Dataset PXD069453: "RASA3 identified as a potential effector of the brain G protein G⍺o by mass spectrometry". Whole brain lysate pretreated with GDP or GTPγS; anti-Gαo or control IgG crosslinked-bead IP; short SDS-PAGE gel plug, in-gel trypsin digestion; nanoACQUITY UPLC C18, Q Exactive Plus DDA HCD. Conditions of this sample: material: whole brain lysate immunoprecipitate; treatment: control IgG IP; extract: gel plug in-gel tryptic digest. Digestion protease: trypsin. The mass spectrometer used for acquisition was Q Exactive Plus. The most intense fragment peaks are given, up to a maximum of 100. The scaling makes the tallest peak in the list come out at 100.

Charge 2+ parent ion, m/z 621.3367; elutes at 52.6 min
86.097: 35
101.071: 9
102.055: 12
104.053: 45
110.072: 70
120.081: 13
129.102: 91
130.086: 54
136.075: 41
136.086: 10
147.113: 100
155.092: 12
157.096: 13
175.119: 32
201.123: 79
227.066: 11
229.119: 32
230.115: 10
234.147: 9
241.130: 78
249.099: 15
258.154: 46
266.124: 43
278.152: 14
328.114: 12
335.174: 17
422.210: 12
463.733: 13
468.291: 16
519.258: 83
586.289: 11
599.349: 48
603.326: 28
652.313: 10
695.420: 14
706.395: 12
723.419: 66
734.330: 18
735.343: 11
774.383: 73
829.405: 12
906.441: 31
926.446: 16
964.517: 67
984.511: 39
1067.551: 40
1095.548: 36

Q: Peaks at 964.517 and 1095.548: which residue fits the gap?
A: The step is 131.031; methionine (M) has residue mass 131.040 and matches it.

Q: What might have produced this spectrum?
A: TRPLPGTPSGMK
Match probability: 99%

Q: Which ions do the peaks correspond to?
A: [(86.097, "Imm-L/I"), (104.053, "Imm-M"), (129.102, "y1-H2O"), (130.086, "y1-NH3"), (147.113, "y1"), (241.130, "b2-NH3"), (258.154, "b2"), (278.152, "y2"), (335.174, "y3"), (422.210, "y4"), (468.291, "b4"), (519.258, "y5"), (695.420, "a7"), (706.395, "b7-NH3"), (723.419, "b7"), (774.383, "y8"), (964.517, "b10"), (984.511, "y10"), (1095.548, "b11")]